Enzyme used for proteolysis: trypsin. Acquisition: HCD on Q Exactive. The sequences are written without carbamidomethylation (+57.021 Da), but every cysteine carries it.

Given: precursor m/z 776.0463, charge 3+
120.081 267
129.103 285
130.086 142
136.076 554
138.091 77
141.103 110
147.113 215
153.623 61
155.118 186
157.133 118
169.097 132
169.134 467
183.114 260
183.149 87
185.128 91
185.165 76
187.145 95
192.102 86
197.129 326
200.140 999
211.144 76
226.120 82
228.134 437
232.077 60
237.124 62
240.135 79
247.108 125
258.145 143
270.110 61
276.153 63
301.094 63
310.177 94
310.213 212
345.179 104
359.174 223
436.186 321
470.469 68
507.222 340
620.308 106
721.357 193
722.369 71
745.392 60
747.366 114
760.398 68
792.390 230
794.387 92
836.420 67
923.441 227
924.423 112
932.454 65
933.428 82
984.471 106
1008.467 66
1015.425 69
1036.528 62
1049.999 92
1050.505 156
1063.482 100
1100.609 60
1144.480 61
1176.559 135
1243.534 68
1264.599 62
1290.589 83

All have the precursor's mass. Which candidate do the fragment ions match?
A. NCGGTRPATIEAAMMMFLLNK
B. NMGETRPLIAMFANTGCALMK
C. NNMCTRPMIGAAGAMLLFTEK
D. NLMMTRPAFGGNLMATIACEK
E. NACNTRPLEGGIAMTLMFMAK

Option D. Series b and y, matched ions: 2 for A, 1 for B, 2 for C, 17 for D and 1 for E.

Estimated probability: 99%
Annotated peaks:
m/z 200.140: a2
m/z 228.134: b2
m/z 507.222: y4
m/z 436.186: y3
m/z 129.103: y1-H2O
m/z 120.081: imm(F)
m/z 792.390: y7
m/z 923.441: y8
m/z 359.174: b3
m/z 147.113: y1
m/z 721.357: y6
m/z 1050.505: y19^2+ iso1
m/z 258.145: y2-H2O
m/z 130.086: y1-NH3
m/z 1176.559: b11
m/z 169.097: int PA
m/z 157.133: int IA-CO
m/z 747.366: b6
m/z 141.103: int PA-CO
m/z 620.308: y5
m/z 984.471: y18^2+
m/z 794.387: b15-H2O^2+
m/z 1049.999: y19^2+
m/z 185.128: int IA
m/z 1290.589: b12
m/z 276.153: y2
m/z 1264.599: y12
m/z 1036.528: y9
m/z 232.077: int AC